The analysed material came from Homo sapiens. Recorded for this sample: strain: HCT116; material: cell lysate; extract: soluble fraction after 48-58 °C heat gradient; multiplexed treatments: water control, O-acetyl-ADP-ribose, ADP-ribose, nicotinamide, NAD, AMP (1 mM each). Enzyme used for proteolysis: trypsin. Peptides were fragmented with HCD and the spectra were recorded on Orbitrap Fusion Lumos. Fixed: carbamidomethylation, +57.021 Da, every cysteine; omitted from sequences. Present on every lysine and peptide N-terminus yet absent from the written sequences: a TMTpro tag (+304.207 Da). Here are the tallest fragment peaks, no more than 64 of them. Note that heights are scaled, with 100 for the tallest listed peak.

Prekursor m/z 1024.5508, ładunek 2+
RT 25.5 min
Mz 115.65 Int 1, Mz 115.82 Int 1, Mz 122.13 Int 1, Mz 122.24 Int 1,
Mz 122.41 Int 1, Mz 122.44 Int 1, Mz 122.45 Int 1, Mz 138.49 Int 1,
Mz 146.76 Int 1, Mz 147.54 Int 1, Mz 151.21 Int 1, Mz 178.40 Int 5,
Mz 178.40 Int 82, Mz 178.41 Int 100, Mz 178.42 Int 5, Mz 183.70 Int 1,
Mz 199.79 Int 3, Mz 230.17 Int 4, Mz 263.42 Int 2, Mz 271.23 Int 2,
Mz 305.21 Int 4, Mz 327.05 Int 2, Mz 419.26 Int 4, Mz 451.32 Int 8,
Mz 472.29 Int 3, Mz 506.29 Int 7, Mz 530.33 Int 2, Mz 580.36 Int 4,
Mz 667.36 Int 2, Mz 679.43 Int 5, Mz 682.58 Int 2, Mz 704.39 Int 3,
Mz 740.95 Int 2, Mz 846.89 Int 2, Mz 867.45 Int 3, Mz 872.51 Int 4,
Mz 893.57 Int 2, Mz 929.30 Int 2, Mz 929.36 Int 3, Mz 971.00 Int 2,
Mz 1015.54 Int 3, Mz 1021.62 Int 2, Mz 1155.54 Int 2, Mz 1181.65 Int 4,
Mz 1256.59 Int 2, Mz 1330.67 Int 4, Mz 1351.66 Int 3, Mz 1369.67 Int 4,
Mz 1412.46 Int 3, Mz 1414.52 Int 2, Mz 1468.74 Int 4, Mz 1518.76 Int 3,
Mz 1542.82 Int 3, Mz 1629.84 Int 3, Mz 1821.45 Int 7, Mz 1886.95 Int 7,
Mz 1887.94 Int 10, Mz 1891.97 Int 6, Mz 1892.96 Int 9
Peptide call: NSPTYCQTIVEK, probability 99%
Calculated mass: 2047.0905 Da
Precursor error: -1.7 ppm
Share of listed intensity explained: 19%
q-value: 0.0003
Protein: SEC23-interacting protein (SEC23IP, Q9Y6Y8)
Position in protein: 543-554
Neutral mass: 2047.087 Da
Termini: one end was not made by the enzyme
Order not fixed by the main ion series: P3-T4
Assignments: 305.21 [cleaved tag], 419.26 [b1], 451.32 [y1], 506.29 [b2], 580.36 [y2], 679.43 [y3], 704.39 [b4], 867.45 [b5], 893.57 [y5], 1015.54 [precursor-18^2], 1021.62 [y6], 1155.54 [b7], 1181.65 [y7], 1256.59 [b8], 1351.66 [b9-18], 1369.67 [b9], 1468.74 [b10], 1542.82 [y10], 1629.84 [y11]